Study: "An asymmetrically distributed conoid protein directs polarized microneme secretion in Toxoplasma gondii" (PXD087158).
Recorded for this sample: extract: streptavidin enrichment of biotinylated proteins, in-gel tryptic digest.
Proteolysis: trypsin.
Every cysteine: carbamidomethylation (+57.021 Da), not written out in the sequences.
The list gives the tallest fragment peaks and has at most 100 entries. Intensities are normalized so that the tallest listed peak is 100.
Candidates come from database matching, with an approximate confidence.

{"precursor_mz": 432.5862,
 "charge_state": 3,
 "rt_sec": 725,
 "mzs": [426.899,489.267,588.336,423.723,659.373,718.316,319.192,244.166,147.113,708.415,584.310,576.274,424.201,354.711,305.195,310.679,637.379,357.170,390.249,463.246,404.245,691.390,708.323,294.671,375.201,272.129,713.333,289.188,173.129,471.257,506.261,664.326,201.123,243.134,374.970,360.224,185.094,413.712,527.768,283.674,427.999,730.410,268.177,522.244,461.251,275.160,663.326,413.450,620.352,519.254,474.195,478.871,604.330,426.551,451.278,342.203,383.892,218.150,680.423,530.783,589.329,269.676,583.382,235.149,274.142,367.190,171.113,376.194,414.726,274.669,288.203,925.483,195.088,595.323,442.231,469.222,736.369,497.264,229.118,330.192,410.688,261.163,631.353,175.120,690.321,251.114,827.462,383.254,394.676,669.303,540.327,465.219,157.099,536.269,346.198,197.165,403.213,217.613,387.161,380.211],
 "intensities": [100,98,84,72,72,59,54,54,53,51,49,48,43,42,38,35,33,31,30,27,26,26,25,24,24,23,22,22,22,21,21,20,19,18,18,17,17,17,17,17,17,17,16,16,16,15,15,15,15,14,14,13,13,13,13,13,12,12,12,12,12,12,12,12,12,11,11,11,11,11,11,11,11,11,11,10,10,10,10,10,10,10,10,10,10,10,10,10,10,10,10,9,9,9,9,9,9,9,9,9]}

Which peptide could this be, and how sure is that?
KRPSPAAVEAAAK
Assignment confidence: 0.99

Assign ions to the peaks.
y1: 147.11
y2-NH3: 201.12
y2: 218.15
b4++: 235.15
b2-NH3: 268.18
b5-H2O++: 274.67
b5-NH3++: 275.16
b5++: 283.67
y3: 289.19
y6++: 294.67
b6-NH3++: 310.68
b6++: 319.19
y7++: 330.19
b7-NH3++: 346.20
b7++: 354.71
y4: 360.22
b8++: 404.25
b4-H2O: 451.28
y5-H2O: 471.26
y5: 489.27
y6: 588.34
b6-NH3: 620.35
b6: 637.38
y7: 659.37
a7: 680.42
b7-NH3: 691.39
b7: 708.42
y8: 730.41
y9: 827.46
Likely co-fragmented peptide: KIEVIHGSEGAR, 3+, precursor 432.57. Ions: y1 175.12, y5 519.25, y6 576.27, b5 583.38, y7 713.33, y9 925.48